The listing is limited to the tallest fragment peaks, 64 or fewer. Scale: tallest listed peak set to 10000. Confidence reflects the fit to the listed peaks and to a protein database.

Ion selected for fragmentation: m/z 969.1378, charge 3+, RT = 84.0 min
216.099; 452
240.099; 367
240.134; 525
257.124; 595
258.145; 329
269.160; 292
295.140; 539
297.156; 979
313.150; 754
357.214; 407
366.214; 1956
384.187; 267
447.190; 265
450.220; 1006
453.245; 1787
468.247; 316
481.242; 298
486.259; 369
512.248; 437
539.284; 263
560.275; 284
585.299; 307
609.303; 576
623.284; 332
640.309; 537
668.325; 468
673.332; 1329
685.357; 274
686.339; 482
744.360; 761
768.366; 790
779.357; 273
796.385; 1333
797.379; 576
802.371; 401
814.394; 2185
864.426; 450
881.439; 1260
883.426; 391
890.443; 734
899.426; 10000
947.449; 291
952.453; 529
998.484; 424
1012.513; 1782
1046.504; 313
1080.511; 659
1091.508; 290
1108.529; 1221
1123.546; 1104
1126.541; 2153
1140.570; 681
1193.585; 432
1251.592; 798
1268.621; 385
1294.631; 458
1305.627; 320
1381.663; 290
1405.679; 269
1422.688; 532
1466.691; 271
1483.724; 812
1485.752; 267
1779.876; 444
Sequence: EKVEAEQPSQPAQSQQQLPEGYSPIH, probability 99%
Elemental formula: C125H193N35O45; Monoisotopic mass: 2904.3890 Da; Error: +0.9 ppm; Intensity explained: 87%; Cleavages seen: 18 of 25; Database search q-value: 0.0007
Fragment matches:
216.099; 452 int(SQ)
240.099; 367 ?
240.134; 525 b2-H2O+
257.124; 595 int(QQ)
258.145; 329 b2+
269.160; 292 y2+
295.140; 539 int(QPS-H2O)
297.156; 979 int(QPA)
313.150; 754 int(QPS)
357.214; 407 b3+
366.214; 1956 y3+
384.187; 267 int(SQPA)
447.190; 265 int(PEGY)
450.220; 1006 y8++
453.245; 1787 y4+
468.247; 316 b4-H2O+
481.242; 298 int(PSQPA)
486.259; 369 b4+
512.248; 437 int(PAQSQ)
539.284; 263 b5-H2O+
560.275; 284 ?
585.299; 307 ?
609.303; 576 int(PSQPAQ)
623.284; 332 ?
640.309; 537 int(PAQSQQ)
668.325; 468 b6-H2O+
673.332; 1329 y6+
685.357; 274 ?
686.339; 482 b6+
744.360; 761 ?
768.366; 790 ?
779.357; 273 ?
796.385; 1333 b7-H2O+
797.379; 576 b7-NH3+
802.371; 401 y7+
814.394; 2185 b7+
864.426; 450 ?
881.439; 1260 y16-H2O++
883.426; 391 b16++
890.443; 734 y16++
899.426; 10000 y8+
947.449; 291 b17++
952.453; 529 ?
998.484; 424 b9+
1012.513; 1782 y9+
1046.504; 313 y19++
1080.511; 659 ?
1091.508; 290 ?
1108.529; 1221 b10-H2O+
1123.546; 1104 y10-NH3+
1126.541; 2153 b10+
1140.570; 681 y10+
1193.585; 432 ?
1251.592; 798 y11-NH3+
1268.621; 385 y11+
1294.631; 458 b12+
1305.627; 320 ?
1381.663; 290 ?
1405.679; 269 b13-NH3+
1422.688; 532 b13+
1466.691; 271 y13-NH3+
1483.724; 812 y13+
1485.752; 267 ?
1779.876; 444 y16+

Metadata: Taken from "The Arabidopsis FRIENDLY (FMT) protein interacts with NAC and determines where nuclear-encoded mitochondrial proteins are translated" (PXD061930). The sample material stems from Arabidopsis thaliana. Conditions of this sample: material: seedlings; time: 8 days growth, 6 h biotin labelling; medium: liquid medium; extract: streptavidin-purified biotinylated proteins, on-bead trypsin digest. The proteins underwent trypsin digestion. These spectra were measured on Q Exactive Plus.